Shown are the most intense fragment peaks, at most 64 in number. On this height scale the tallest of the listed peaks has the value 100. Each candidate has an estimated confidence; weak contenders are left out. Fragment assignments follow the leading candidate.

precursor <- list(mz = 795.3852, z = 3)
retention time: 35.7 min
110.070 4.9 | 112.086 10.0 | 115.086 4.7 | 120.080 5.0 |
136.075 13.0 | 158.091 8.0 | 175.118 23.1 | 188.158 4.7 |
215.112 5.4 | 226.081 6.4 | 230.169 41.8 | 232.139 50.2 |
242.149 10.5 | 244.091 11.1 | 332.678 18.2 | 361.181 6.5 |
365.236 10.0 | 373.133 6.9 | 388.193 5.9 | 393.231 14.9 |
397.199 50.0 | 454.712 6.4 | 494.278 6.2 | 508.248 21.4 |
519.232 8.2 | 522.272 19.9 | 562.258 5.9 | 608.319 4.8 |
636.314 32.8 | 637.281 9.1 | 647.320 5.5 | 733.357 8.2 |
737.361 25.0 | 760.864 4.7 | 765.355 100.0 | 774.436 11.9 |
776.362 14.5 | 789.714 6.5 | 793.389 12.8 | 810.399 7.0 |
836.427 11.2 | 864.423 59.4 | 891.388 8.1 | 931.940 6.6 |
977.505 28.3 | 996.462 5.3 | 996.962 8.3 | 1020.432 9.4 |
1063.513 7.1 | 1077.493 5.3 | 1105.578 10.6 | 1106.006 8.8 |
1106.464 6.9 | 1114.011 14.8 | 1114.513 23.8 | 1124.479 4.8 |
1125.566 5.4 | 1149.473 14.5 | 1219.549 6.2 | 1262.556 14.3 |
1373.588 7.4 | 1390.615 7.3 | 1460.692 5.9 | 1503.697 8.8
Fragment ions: 175.118 y1 +R, 232.139 y2 +G, 361.181 y3 +E, 508.248 y4 +F, 332.678 y5++ +R, 793.389 y6 +E, 397.199 y6++, 454.712 y7++ +D, 519.232 y8++ +E, 760.864 y12++, 810.399 y13++ +V, 931.940 y15++ +NE, 996.462 y16++ +E, 393.231 b1 +(tmt)-Y, 522.272 b2 +E, 636.314 b3 +N, 765.355 b4 +E, 864.423 b5 +V, 977.505 b6 +L, 158.091 y1-NH3, 215.112 y2-NH3, 647.320 y5-NH3, 776.362 y6-NH3, 388.193 y6-H2O++, 891.388 y7-NH3, 1020.432 y8-NH3, 1149.473 y9-NH3, 1262.556 y10-NH3, 1390.615 y11-NH3, 1503.697 y12-NH3, 365.236 a1, 494.278 a2, 608.319 a3, 737.361 a4, 836.427 a5, 789.714 prec-NH3+++, 226.081 int(EN-H2O), 242.149 int(LQ), 244.091 int(EN), 373.133 int(ENE), 562.258 int(ERFE), 112.086 imm R-NH3, 120.080 imm F, 136.075 imm Y, 230.169 cleaved tag, 996.962 y16++ 13C
Potential peptides:
  (tmt)-YENEVLQLEEDERFEGR 0.99
Calculated mass: 2383.1495 Da; Precursor error: -6.6 ppm; Intensity explained: 83%; Backbone bonds with an ion: 14 of 16; Measured neutral mass: 2383.134 Da; Order not shown by the fragments: Q7-E9

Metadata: Enzymatic digestion was performed using trypsin. Acquired with HCD fragmentation.